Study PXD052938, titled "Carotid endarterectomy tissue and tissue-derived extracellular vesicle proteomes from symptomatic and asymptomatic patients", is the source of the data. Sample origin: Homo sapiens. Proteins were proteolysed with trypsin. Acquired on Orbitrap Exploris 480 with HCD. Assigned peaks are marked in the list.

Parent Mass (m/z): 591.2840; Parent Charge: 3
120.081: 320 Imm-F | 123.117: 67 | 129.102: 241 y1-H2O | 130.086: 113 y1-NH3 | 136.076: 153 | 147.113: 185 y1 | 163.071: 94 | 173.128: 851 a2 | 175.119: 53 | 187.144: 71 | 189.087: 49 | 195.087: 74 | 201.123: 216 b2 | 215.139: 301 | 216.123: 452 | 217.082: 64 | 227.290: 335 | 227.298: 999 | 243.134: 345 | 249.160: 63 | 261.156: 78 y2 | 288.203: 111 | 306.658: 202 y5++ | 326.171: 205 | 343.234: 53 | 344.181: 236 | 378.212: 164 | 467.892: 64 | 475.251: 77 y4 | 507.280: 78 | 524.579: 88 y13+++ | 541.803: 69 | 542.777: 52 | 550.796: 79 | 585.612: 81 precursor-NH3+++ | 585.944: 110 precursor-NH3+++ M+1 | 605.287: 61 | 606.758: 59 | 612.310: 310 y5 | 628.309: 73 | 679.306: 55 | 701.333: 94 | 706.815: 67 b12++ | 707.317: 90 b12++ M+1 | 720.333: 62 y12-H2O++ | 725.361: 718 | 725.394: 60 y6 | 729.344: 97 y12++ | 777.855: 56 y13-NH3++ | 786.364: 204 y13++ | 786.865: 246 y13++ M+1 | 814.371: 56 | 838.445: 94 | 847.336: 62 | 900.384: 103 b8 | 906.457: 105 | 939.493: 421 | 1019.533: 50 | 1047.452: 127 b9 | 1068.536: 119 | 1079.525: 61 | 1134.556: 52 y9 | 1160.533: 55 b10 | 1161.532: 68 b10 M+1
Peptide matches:
1. SLNGHEFDFIHDVNK: 0.99
Chemical formula: C79H114N22O25; Precursor mass error: -1.3 ppm; Backbone bonds with an ion: 10 of 14; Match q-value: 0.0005; Protein match: Lactadherin (MFGE8, Q08431); Species: Homo sapiens; Specificity: one end was not made by the enzyme